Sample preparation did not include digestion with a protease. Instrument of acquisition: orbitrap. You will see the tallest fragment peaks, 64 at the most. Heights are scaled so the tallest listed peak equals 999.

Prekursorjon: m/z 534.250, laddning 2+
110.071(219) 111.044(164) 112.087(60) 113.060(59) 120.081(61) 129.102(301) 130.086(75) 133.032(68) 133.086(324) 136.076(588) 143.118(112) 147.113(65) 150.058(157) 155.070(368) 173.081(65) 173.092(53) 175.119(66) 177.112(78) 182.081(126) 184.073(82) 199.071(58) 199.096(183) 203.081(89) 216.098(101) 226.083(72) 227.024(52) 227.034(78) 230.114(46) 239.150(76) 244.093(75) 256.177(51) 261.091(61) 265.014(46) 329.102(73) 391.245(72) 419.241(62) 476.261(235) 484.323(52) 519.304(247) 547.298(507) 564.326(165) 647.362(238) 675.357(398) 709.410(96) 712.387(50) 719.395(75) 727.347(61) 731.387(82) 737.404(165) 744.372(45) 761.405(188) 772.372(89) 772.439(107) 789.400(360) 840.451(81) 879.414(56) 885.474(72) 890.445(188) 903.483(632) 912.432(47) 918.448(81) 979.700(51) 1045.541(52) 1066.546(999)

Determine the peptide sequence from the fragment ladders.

The precursor is at m/z 534.250, its charge is 2+, and its neutral mass is 1066.485 Da.

Beginning at a proton (1.007), read the b ions from the N-terminus:
b2 256.177: +255.170 = a gap that could be R + V
b3 419.241: +163.064 = Y
b4 476.261: +57.020 = G
b5 547.298: +71.037 = A
b6 675.357: +128.059 = Q
b7 789.400: +114.043 = N
b8 918.448: +129.048 = E
The gap from the last b ion to the whole peptide (MH+, less water) is 131.03, which corresponds to M

Putting the steps together: [gap 255.170]YGAQNEM. This is not a full sequence.

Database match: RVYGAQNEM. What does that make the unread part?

RV accounts for the 255.170 gap (calc. 255.170).
Calculated mass 1066.487 Da; observed 1066.485 Da.

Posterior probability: 0.99
Peak assignments: 150.058 y1, 256.177 b2, 419.241 b3, 476.261 b4, 547.298 b5, 675.357 b6, 789.400 b7, 918.448 b8, 261.091 y2-H2O, 239.150 b2-NH3, 772.372 b7-NH3, 391.245 a3, 519.304 a5, 647.362 a6, 761.405 a7, 890.445 a8, 112.087 immonium R-NH3, 136.076 immonium Y